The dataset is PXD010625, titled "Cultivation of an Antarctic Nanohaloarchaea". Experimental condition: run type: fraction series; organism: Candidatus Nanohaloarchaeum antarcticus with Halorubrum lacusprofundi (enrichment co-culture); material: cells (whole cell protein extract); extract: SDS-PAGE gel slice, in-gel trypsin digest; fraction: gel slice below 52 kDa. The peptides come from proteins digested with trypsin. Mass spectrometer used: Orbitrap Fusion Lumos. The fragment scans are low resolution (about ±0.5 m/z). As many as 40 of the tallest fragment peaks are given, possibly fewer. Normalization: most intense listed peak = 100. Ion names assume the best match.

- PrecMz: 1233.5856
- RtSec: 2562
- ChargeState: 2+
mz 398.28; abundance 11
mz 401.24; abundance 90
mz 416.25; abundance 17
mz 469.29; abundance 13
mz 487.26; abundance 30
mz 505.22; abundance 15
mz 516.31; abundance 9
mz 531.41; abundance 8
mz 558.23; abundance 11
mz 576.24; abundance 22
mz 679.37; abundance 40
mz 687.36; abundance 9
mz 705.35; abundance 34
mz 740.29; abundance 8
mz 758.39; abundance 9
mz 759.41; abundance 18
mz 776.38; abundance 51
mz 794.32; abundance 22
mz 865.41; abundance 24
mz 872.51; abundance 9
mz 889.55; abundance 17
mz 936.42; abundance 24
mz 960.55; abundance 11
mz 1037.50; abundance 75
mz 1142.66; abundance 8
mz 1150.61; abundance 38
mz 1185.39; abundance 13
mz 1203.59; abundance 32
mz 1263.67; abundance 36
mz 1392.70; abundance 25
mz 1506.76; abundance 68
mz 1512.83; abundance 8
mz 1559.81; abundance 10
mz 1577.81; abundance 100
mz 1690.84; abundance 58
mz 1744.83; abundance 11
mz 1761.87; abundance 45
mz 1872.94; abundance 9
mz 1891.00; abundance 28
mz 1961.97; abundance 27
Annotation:
401.24 → y3+
416.25 → b4-H2O+
487.26 → b5-H2O+
505.22 → b5+
516.31 → y4+
558.23 → b6-H2O+
576.24 → b6+
679.37 → y5+
687.36 → b7-H2O+
705.35 → b7+
758.39 → b8-H2O+
776.38 → b8+
794.32 → y6+
865.41 → y7+
872.51 → y16-H2O++ or b9-NH3+
889.55 → b9+
936.42 → y8+
960.55 → b10+
1037.50 → y9+
1150.61 → y10+
1203.59 → b12+
1263.67 → y11+
1392.70 → y12+
1506.76 → y13+
1512.83 → b15-H2O+
1559.81 → y14-H2O+
1577.81 → y14+
1690.84 → y15+
1744.83 → y16-NH3+
1761.87 → y16+
1872.94 → y17-H2O+
1891.00 → y17+
1961.97 → y18+
Proposed peptide: [Carbamidomethyl]-STTSAAEALANELITAADYDPER - low